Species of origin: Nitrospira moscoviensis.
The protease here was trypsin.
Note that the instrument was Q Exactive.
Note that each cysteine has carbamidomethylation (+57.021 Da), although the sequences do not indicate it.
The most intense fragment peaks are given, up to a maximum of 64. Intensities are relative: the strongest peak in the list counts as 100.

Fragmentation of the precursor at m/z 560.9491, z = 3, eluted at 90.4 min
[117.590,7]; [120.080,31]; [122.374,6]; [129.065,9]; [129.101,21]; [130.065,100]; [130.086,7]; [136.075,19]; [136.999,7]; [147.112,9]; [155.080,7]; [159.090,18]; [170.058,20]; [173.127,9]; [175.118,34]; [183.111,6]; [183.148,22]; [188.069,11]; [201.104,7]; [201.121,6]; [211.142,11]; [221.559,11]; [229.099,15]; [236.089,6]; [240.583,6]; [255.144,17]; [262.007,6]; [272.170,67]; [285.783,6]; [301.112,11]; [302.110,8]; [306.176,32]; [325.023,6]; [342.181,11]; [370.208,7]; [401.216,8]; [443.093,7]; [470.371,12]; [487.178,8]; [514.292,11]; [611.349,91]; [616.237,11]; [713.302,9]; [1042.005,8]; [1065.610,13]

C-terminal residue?
Arginine (R)

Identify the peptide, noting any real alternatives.
- AGGDWEPMLLPIEPR, 99%

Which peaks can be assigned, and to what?
129.065,b2
159.090,imm(W)
175.118,y1
183.148,int LP-28
201.104,int PM-28
211.142,int LP
229.099,int PM
255.144,y2-17
272.170,y2
301.112,b4
302.110,int DW
306.176,y5(2+)
342.181,int PML
401.216,y3
514.292,y4
611.349,y5
616.237,b6
1065.610,y9

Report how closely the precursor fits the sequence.
By calculation the m/z is 560.9520, which means an error of -5.1 ppm.

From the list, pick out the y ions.
y1, y2, y3, y4, y5 and y9.

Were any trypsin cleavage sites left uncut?
No site was missed.